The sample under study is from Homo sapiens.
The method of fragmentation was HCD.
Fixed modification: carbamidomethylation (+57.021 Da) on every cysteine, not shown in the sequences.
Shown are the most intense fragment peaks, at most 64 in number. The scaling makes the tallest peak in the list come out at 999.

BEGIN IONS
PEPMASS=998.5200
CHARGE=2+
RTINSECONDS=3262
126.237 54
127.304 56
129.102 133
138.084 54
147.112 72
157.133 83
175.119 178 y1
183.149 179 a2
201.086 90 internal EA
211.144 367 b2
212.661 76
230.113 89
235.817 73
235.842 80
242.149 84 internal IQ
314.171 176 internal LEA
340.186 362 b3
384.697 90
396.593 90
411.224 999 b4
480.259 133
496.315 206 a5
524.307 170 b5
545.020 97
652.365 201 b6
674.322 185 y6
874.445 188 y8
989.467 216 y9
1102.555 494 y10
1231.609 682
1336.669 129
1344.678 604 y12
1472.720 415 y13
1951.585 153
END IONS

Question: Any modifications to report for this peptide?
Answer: No, none to report.

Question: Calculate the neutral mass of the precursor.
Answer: Using (m/z − 1.00728) × 2, the mass is 1995.025 Da.

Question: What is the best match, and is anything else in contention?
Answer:
* PLEAIQLELDTVNAQADR, 99%

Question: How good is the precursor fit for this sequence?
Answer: The computed m/z is 998.5209; the error is therefore -0.9 ppm.

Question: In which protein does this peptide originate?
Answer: Testis-specific Y-encoded-like protein 1 (TSPYL1, Q9H0U9), residues 231 to 248.

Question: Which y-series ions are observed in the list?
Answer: y1, y6, y8, y9, y10, y12 and y13.

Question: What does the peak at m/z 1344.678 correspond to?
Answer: Identity of m/z 1344.678: y12 - the last 12 residues (LELDTVNAQADR), charge 1+.